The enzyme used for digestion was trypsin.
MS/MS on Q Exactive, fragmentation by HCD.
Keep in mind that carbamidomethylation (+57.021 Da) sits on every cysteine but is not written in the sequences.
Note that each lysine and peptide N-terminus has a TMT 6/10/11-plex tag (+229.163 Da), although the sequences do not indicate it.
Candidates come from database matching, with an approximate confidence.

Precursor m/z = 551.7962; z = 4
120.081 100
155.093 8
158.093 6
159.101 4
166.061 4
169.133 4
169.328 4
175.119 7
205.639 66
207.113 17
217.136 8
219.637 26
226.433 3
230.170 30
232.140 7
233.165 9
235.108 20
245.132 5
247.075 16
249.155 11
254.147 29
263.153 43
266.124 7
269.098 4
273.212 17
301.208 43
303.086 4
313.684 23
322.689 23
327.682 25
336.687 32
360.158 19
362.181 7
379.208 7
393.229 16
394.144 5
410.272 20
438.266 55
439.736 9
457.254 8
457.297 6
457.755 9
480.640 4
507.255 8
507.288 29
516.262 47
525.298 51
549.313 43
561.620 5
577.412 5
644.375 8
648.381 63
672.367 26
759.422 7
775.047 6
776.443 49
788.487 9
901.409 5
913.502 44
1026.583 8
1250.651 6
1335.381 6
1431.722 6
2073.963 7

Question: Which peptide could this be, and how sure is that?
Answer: AHSFLMDFIHQVGLFGR [99%]

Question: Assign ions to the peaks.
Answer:
120.081: Imm-F
158.093: y1-NH3
175.119: y1
207.113: SF-CO internal
217.136: LM-CO internal
219.637: b2++
230.170: intact tag
232.140: y2
235.108: SF internal
245.132: LM internal
247.075: MD internal
254.147: b3-H2O++
263.153: b3++
266.124: HQ internal
273.212: a1
301.208: b1
327.682: b4-H2O++
336.687: b4++
360.158: LMD internal
362.181: y3-NH3
379.208: y3
393.229: b5++
394.144: MDF internal
410.272: a2
438.266: b2
457.254: y8++
507.255: b7-H2O++
507.288: b3-H2O
516.262: b7++
525.298: b3
549.313: y5
644.375: a4
648.381: y6
672.367: b4
759.422: y7-NH3
776.443: y7
913.502: y8
1026.583: y9

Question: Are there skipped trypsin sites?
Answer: None present.